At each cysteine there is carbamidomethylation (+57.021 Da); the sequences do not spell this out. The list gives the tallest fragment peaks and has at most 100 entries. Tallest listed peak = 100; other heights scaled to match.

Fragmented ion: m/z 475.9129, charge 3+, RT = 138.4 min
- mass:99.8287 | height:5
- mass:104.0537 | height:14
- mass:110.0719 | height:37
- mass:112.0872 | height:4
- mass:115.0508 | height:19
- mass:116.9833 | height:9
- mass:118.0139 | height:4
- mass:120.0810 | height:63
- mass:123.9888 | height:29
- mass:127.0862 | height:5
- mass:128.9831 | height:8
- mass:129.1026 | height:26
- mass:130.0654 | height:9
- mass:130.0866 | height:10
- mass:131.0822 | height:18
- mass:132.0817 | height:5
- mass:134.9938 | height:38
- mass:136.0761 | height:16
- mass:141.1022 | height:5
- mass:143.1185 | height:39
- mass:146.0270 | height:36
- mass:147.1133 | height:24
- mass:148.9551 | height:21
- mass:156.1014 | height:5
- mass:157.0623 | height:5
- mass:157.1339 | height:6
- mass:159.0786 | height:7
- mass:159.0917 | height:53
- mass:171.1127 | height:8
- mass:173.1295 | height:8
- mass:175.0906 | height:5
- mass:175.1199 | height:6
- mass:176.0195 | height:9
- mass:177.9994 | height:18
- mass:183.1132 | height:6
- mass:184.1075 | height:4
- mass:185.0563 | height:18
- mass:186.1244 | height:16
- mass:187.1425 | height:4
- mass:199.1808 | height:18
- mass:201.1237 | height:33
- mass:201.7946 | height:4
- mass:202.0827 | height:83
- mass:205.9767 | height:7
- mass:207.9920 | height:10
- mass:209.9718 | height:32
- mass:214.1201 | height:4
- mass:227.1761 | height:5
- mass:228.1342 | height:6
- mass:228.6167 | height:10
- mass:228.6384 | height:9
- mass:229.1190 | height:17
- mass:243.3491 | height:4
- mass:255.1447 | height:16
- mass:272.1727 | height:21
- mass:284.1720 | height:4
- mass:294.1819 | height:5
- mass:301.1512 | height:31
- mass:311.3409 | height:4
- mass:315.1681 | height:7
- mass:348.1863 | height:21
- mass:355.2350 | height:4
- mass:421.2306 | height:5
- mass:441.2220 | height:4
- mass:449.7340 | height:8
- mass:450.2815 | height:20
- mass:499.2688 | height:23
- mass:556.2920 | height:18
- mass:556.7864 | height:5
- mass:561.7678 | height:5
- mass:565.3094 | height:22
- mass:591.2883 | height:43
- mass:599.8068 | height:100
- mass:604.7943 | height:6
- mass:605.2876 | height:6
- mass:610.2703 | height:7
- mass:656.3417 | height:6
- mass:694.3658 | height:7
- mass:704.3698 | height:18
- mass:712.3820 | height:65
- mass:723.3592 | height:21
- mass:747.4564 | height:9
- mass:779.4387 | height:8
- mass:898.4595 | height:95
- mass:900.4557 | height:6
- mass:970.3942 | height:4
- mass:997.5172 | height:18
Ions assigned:
imm R-NH3: 112.0872
b2: 115.0508
imm F: 120.0810
y1-H2O: 129.1026
y1-NH3: 130.0866
int GL-CO: 143.1185
y1: 147.1133
imm W: 159.0917
int GL: 171.1127
int LS-CO: 173.1295
int LS-H2O: 183.1132
int NV-CO: 186.1244
int LS: 201.1237
int SN: 202.0827
int NV: 214.1201
b3: 228.1342
y2: 294.1819
int SNV: 301.1512
b4: 315.1681
y6-NH3^2: 441.2220
y6^2: 449.7340
y3: 450.2815
y7^2: 499.2688
y8^2: 556.2920
y4: 565.3094
y9-NH3^2: 591.2883
y9^2: 599.8068
int WFDR: 605.2876
y10^2: 656.3417
y5-H2O: 694.3658
y5: 712.3820
y6: 898.4595
y7: 997.5172
Proposed sequence: GGLSNVWFDRFK
Confidence: 99%
Formula: C67H96N18O17; Intensity explained: 59%; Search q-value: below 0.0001; Organism: Mus musculus; Neutral mass: 1424.717 Da

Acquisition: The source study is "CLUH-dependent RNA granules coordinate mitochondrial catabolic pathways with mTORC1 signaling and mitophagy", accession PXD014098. Organism: Mus musculus. The sample: material: primary hepatocytes; genotype: liver-specific Cluh knockout. Enzyme: trypsin. The peptide ions were fragmented by HCD; the mass spectrometer was Q Exactive.